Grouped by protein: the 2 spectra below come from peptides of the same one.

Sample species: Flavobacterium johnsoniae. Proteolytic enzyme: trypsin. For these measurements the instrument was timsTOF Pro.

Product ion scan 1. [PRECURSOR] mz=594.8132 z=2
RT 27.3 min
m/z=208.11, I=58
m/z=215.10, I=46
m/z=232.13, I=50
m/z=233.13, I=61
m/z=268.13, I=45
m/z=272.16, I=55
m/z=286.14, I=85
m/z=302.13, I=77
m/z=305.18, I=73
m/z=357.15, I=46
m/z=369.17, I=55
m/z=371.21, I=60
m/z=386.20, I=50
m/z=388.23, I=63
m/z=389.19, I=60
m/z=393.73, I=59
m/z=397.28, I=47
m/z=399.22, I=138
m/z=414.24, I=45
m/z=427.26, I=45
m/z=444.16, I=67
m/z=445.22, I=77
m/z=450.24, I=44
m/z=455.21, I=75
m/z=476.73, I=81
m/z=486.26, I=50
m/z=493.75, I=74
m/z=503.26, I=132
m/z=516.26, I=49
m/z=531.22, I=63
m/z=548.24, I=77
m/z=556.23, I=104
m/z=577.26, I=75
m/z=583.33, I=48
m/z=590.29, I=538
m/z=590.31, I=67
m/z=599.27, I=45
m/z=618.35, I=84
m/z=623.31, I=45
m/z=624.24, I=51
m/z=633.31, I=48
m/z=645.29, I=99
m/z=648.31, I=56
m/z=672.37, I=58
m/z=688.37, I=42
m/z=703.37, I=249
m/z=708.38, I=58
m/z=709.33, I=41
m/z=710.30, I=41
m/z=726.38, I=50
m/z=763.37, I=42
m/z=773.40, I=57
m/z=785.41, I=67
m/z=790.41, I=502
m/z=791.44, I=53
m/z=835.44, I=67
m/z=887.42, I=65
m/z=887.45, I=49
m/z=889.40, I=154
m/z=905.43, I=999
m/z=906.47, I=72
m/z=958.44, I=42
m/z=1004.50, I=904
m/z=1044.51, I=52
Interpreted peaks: 503.26 -> y4 | 590.29 -> y5 | 703.37 -> y6 | 790.41 -> y7 | 905.43 -> y8 | 1004.50 -> y9 | 399.22 -> b4 | 486.26 -> b5 | 887.42 -> y8-18 | 493.75 -> y9-18^2 | 302.13 -> internal-VDS | 357.15 -> internal-NQN
Top candidate: AIVDSLSNQNK
Confidence in the match: almost certain

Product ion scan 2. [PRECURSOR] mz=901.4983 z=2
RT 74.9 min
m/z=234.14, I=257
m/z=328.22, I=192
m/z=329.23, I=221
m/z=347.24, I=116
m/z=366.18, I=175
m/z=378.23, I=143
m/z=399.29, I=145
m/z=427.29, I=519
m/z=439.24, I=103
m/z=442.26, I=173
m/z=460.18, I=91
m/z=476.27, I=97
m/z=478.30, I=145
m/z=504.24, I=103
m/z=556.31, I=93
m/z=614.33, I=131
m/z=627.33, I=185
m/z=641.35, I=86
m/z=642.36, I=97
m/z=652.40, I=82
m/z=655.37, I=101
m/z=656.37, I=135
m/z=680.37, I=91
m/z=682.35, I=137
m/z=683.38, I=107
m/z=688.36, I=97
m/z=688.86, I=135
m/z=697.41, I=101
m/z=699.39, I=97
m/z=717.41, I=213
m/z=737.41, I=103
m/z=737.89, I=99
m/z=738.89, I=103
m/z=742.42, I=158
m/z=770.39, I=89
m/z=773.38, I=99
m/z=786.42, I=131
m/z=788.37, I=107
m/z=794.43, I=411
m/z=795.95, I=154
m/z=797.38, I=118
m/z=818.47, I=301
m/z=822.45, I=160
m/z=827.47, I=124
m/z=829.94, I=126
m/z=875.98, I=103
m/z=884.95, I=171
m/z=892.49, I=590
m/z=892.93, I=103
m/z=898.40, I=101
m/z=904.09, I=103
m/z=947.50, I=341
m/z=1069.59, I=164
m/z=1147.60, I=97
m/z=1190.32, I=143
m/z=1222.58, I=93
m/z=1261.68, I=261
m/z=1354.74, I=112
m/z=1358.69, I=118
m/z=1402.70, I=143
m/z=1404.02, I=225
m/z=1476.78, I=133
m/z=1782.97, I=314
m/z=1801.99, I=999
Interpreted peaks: 234.14 -> y2 | 347.24 -> y3 | 476.27 -> y4 | 717.41 -> y6 | 818.47 -> y7 | 947.50 -> y8 | 1147.60 -> y10 | 1261.68 -> y11 | 688.36 -> y12^2 | 737.89 -> y13^2 | 794.43 -> y14^2 | 328.22 -> b3 | 427.29 -> b4 | 655.37 -> b6 | 742.42 -> b7 | 699.39 -> y6-18 | 1358.69 -> y12-17 | 892.49 -> parent-18^2 | 1801.99 -> parent | 688.86 -> y12^2 13C
Top candidate: TILVNNSLETLQELSK
Confidence in the match: almost certain

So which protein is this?
UDP-N-acetylmuramoyl-tripeptide--D-alanyl-D-alanine ligase (murF, Q8KRM7).

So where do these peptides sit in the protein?
TILVNNSLETLQELSK (67-82), AIVDSLSNQNK (357-367).

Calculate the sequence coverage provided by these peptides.
Residues covered: 27; residues in the protein: 428; coverage: 6%.